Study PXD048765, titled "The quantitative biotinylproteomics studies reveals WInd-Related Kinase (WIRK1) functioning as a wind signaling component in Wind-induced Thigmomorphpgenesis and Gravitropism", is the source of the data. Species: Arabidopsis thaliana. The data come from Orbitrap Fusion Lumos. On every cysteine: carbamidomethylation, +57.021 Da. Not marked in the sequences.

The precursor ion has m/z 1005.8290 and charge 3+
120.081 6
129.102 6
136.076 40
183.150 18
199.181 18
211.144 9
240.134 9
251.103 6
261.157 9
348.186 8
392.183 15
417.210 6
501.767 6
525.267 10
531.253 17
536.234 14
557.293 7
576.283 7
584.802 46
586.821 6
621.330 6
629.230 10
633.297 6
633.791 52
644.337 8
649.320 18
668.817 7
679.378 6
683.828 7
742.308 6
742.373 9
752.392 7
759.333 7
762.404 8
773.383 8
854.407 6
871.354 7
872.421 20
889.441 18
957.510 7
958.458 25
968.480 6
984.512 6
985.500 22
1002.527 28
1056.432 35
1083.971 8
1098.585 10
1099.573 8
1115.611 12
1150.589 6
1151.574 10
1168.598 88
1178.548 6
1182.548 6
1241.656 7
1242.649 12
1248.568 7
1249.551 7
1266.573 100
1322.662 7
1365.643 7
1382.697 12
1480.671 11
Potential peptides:
  LINTDNAFLLGSYLDVPIGQEINS(ph)SGGK | 0.85
  LINTDNAFLLGSYLDVPIGQEINSS(ph)GGK | 0.15
The site of the modification is ambiguous.
Modified residues: phosphorylation on S24 | Backbone bonds with an ion: 14 of 27 | Neutral mass: 3014.465 Da
Matched peaks for the leading candidate:
y12 1266.573
y12-H3PO4 1168.598
y12²⁺ 633.791
y12-H3PO4²⁺ 584.802
imm Y 136.076
y10 1056.432
b9 1002.527
y10-H3PO4 958.458
b9-NH3 985.500
b8-NH3 872.421
b8 889.441
internal PI-CO 183.150
a2 199.181
y6-H3PO4 531.253
internal YLD 392.183
b10 1115.611
b12-NH3 1242.649
y14-H3PO4 1382.697
y14 1480.671
y6 629.230
b10-NH3 1098.585
internal PIGQE 525.267
y3 261.157
b7 742.373
internal PI 211.144
b10-NH3+i 1099.573
y7-H3PO4 644.337
y4 348.186
y8-H3PO4 773.383
b12-H2O 1241.656
b5 557.293
y12-NH3 1249.551
y12-H2O 1248.568
y13 1365.643
y8 871.354
y7 742.308
imm F 120.081
internal SY 251.103
y5-H3PO4 417.210
b9-H2O 984.512
y1-H2O 129.102